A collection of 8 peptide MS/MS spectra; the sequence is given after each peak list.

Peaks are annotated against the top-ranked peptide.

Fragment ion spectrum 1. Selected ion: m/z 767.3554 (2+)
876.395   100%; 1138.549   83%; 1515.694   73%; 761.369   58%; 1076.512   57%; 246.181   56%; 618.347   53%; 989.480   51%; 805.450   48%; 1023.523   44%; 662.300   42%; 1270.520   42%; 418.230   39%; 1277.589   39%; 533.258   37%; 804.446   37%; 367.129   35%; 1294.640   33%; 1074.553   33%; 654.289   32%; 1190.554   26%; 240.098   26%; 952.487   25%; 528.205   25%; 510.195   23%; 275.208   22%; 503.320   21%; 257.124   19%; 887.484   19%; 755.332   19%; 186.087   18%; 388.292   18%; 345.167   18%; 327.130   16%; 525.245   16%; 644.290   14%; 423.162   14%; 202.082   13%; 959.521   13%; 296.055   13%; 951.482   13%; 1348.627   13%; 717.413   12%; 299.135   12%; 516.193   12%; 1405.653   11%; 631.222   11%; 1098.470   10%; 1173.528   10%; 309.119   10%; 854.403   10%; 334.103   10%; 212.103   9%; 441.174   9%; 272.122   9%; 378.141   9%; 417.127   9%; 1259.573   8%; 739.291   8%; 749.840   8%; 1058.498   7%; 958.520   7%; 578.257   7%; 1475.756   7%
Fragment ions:
ion	m/z
b2+	186.087
int. SN	202.082
b3-NH3+	240.098
y2+	246.181
b3+	257.124
b4-NH3+	327.130
int. EDGD	417.127
y4+	418.230
b5-NH3+	441.174
b6-NH3+	528.205
y5+	533.258
y6-H2O+	644.290
y6+	662.300
b8-H2O+	755.332
y7+	761.369
b9-H2O+	854.403
y8+	876.395
y9+	989.480
y10-H2O+	1058.498
y10+	1076.512
b11-H2O+	1098.470
y11-NH3+	1173.528
y11+	1190.554
y12-H2O+	1259.573
b13-H2O+	1270.520
y12+	1277.589
y13+	1348.627
y14+	1405.653
Best hit: QGASNSLDVEDGDVK
ID confidence: 0.99
Alternative assignments: n/a

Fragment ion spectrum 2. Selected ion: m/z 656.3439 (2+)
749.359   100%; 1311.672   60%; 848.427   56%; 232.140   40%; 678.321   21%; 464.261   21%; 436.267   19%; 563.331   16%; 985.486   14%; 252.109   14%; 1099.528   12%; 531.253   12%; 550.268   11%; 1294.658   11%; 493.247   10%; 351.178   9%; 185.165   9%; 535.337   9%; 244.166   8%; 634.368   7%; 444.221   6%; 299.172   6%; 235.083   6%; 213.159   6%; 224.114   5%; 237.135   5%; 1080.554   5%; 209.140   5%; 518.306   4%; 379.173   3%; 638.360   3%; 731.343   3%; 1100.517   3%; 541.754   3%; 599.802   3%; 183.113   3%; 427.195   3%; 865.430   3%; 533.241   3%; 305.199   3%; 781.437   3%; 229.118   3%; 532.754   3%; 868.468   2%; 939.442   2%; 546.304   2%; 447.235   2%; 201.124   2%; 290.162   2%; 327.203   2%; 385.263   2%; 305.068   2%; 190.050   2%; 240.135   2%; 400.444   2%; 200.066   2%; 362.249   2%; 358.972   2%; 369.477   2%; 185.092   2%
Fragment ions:
ion	m/z
int. SP	185.092
a2+	185.165
int. HV-CO	209.140
b2+	213.159
int. NH-CO	224.114
y2+	232.140
int. HV	237.135
int. NH	252.109
b3+	327.203
int. VNH	351.178
y4-NH3+	427.195
a4+	436.267
y4+	444.221
b4-NH3+	447.235
b4+	464.261
y9++	493.247
y5+	531.253
a5+	535.337
y10-NH3++	541.754
b5-NH3+	546.304
y10++	550.268
b5+	563.331
y11++	599.802
b6+	634.368
y6+	678.321
y7-H2O+	731.343
y7+	749.359
b7+	781.437
y8+	848.427
b8+	868.468
y9+	985.486
b10+	1080.554
y10+	1099.528
Best hit: LVNHVAFSPDGR
ID confidence: 0.99
Alternative assignments: n/a

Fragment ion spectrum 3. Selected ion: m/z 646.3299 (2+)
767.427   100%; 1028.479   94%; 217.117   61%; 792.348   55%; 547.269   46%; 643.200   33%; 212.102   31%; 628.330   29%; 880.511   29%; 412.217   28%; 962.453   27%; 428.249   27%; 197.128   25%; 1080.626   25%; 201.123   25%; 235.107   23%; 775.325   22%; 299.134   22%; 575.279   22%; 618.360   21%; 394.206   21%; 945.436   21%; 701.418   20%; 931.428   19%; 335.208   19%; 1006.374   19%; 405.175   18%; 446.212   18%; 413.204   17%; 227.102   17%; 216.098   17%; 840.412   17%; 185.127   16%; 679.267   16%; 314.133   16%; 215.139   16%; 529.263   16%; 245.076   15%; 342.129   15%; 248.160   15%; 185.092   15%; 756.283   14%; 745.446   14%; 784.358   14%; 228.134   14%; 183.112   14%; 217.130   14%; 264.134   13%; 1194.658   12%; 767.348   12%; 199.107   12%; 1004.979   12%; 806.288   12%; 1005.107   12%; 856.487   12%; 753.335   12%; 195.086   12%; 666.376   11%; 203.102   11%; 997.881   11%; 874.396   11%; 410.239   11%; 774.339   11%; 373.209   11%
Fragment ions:
ion	m/z
y2-H2O+	199.107
b2+	216.098
y2+	217.117
b6+	679.267
b7-H2O+	774.339
b7-NH3+	775.325
b7+	792.348
y8-H2O+	856.487
b8-NH3+	874.396
b9-NH3+	945.436
b9+	962.453
Best hit: TNDSFNIVALTP
ID confidence: 0.90
Alternative assignments: n/a

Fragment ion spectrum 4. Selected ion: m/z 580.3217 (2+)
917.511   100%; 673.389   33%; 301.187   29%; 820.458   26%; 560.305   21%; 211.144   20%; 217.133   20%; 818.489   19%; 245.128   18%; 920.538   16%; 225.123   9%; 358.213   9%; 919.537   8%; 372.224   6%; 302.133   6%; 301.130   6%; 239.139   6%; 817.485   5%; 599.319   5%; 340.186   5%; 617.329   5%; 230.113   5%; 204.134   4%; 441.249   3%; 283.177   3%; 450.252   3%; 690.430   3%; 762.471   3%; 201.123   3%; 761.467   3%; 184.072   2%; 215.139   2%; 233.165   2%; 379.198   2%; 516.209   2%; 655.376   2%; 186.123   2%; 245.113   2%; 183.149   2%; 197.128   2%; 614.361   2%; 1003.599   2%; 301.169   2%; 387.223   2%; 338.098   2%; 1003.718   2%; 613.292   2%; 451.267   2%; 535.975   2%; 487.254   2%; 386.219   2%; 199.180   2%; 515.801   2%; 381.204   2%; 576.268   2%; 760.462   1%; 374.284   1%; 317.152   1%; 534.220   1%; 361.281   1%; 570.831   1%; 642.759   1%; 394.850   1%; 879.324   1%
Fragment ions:
ion	m/z
int. LP-CO	183.149
y2-H2O+	186.123
y2+	204.134
int. LP	211.144
a2+	215.139
int. PF-CO	217.133
b2-H2O+	225.123
int. PF	245.128
y3-H2O+	283.177
y3+	301.187
b3+	340.186
int. LPF	358.213
y4+	372.224
y5-H2O+	441.249
y9-H2O++	450.252
b4+	487.254
y10++	515.801
y6+	560.305
int. PFLTSA	617.329
y7-H2O+	655.376
y7+	673.389
y8+	820.458
y9+	917.511
Best hit: [+42.0106]-SLPFLTSAPGK
ID confidence: 0.99
Alternative assignments: n/a

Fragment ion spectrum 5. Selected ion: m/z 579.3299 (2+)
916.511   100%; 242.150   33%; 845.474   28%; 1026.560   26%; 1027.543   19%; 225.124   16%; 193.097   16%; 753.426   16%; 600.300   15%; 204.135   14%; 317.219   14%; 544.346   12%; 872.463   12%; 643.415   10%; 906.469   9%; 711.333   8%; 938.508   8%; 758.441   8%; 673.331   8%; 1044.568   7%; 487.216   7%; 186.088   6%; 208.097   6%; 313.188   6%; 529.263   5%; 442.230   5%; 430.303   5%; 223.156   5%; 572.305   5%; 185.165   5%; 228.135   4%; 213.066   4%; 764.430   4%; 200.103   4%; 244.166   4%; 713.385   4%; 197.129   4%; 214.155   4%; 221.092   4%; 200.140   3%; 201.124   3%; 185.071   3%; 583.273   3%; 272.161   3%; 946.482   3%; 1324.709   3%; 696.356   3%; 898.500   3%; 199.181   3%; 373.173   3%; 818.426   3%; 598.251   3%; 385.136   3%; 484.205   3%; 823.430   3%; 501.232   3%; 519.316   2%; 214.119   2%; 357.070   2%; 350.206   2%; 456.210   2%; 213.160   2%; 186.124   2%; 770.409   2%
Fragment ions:
ion	m/z
y2-H2O+	186.124
int. QA	200.103
int. NI-CO	200.140
y2+	204.135
int. VN	214.119
a2+	214.155
b2-NH3+	225.124
int. NI	228.135
b2+	242.150
b3+	313.188
y3+	317.219
int. ASDV	373.173
y4+	430.303
int. DVNI	442.230
y5+	544.346
y6+	643.415
b7-NH3+	711.333
y7+	758.441
b8-H2O+	823.430
y8+	845.474
y9-H2O+	898.500
y9+	916.511
y10-H2O+	1026.560
y10-NH3+	1027.543
y10+	1044.568
Best hit: IQASDVNIIGK
ID confidence: 0.99
Alternative assignments: n/a

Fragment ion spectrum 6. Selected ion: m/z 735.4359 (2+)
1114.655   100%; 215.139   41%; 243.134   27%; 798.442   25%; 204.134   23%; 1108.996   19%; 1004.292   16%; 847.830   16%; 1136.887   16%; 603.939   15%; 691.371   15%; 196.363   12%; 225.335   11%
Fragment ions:
ion	m/z
y2+	204.134
a2+	215.139
b2+	243.134
b7+	798.442
y10+	1114.655
Best hit: ELLPTMLLELIGK
ID confidence: 0.90
Alternative assignments: n/a

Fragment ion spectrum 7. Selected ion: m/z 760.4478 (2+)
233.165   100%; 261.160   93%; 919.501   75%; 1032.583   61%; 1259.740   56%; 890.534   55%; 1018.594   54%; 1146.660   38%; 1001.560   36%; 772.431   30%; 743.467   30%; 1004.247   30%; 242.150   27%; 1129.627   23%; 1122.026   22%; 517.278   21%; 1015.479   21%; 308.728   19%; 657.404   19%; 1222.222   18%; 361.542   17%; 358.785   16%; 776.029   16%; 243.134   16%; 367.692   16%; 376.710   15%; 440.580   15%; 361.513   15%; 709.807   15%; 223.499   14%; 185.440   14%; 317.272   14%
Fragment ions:
ion	m/z
a2+	233.165
int. LQ	242.150
int. EL	243.134
b2+	261.160
int. FLQQ	517.278
y6+	743.467
y7+	890.534
y8+	1018.594
y9-NH3+	1129.627
y9+	1146.660
y10+	1259.740
Best hit: IFLQQFLQELLK
ID confidence: 0.90
Alternative assignments: n/a

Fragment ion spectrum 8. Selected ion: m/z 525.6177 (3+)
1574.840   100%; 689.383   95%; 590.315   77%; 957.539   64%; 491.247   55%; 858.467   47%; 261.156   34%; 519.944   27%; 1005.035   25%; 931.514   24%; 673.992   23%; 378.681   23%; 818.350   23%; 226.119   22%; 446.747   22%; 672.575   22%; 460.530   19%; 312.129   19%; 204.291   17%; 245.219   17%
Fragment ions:
ion	m/z
y2+	261.156
b7-NH3++	378.681
y4+	491.247
prec-NH3+++	519.944
y5+	590.315
y6+	689.383
y8+	931.514
prec+	1574.840
Best hit: KGTNDKEIVVTENK
ID confidence: 0.90
Alternative assignments: n/a

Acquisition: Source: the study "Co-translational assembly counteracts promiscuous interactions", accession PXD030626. The sample was sourced from Saccharomyces cerevisiae. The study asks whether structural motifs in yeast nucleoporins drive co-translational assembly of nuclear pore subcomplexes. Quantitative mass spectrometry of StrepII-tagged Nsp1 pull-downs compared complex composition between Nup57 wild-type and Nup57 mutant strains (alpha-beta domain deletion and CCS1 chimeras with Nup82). Digest: trypsin. The peptides were measured on Orbitrap Fusion Lumos. The peak lists were processed by MaxQuant, which moves fragments of known charge to their 1+ m/z.